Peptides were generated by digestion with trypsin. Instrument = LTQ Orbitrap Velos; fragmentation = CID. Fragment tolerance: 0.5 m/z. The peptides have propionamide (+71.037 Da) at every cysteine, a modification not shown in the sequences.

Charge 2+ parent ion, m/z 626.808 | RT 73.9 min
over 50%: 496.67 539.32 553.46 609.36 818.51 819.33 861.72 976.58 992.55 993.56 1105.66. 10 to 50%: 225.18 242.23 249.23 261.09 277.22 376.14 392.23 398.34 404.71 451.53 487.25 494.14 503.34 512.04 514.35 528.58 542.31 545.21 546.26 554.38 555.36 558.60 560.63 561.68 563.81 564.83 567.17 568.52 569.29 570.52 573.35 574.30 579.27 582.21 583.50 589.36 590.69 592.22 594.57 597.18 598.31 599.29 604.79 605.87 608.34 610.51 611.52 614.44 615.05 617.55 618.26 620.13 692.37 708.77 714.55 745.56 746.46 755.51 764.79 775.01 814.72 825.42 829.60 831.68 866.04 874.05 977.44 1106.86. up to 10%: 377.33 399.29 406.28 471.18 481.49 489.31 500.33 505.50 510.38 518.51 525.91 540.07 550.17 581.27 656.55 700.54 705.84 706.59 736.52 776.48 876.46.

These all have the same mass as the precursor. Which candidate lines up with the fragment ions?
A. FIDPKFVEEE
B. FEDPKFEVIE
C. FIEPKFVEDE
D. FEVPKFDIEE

B fits best.

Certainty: 99%
What each peak is: 249.23 -> a2; 277.22 -> b2; 392.23 -> b3; 489.31 -> b4 or y4; 553.46 -> y9^2+ or b9^2+; 618.26 -> precursor-H2O^2+; 861.72 -> y7; 876.46 -> b7-NH3; 976.58 -> y8; 977.44 -> y8 iso1; 992.55 -> b8; 993.56 -> b8 iso1; 1105.66 -> y9; 1106.86 -> y9 iso1